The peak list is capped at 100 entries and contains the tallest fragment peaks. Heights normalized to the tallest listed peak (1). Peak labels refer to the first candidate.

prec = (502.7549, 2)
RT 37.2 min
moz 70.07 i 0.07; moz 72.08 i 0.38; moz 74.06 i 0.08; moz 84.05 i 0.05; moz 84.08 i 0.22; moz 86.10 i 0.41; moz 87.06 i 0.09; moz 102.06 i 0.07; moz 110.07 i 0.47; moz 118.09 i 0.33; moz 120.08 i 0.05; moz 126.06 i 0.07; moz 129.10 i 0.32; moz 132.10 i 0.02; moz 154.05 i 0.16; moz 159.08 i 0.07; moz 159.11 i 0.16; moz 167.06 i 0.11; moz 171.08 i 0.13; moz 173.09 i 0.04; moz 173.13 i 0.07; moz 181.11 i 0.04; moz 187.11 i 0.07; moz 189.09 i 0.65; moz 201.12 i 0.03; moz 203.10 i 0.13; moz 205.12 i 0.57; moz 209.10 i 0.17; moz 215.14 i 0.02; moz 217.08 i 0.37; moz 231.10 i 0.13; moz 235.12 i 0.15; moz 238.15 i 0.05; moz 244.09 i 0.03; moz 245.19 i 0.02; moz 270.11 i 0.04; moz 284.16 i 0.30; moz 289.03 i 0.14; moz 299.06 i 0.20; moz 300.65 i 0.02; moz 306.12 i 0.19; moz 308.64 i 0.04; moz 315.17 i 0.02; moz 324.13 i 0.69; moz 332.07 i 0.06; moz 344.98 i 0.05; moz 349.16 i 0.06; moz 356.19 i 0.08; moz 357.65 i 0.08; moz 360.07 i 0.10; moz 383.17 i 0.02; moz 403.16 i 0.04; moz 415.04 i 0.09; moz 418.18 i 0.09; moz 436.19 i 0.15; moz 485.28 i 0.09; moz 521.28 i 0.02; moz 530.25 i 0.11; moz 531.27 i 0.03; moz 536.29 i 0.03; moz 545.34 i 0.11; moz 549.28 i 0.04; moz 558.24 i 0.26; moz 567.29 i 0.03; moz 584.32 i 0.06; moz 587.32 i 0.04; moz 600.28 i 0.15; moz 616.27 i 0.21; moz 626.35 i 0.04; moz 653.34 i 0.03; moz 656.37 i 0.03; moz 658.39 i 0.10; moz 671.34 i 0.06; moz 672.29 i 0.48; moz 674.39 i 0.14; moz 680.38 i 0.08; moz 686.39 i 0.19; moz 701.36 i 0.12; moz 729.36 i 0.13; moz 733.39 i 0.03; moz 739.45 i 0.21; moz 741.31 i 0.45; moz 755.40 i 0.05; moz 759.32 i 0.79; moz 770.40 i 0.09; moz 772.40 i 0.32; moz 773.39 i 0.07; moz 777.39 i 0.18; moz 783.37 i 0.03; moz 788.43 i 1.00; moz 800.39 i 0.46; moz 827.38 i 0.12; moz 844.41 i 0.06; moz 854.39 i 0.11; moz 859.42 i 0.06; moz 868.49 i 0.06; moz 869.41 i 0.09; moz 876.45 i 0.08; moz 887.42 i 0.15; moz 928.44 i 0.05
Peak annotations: 72.08 imm(V) | 84.05 imm(E-H2O) | 86.10 imm(L/I) | 87.06 imm(N) | 102.06 imm(E) | 118.09 y1+ | 187.11 y2-H2O+ | 189.09 a2+ | 205.12 y2+ | 217.08 b2+ | 308.64 b5++ | 545.34 y5+ | 616.27 b5+ | 656.37 y6-H2O+ | 674.39 y6+ | 701.36 a6+ | 729.36 b6+ | 772.40 a7+ | 783.37 b7-NH3+ | 788.43 y7+ | 800.39 b7+ | 869.41 b8-H2O+ | 887.42 b8+
Peptide call: SENERLASV, 99%
Modified residues: none
Chemical formula: C40H69N13O17
Theoretical neutral mass: 1003.4934 Da
Precursor mass error: +1.8 ppm
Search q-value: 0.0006
From protein: Protein bicaudal D homolog 2 (BICD2, Q8TD16)
Organism: Homo sapiens
Measured neutral mass: 1003.495 Da

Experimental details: The sample was taken from Homo sapiens. Sample conditions: extract: MHC class I immunoprecipitated peptides. Prep note: protease digestion skipped. Spectrometer: orbitrap.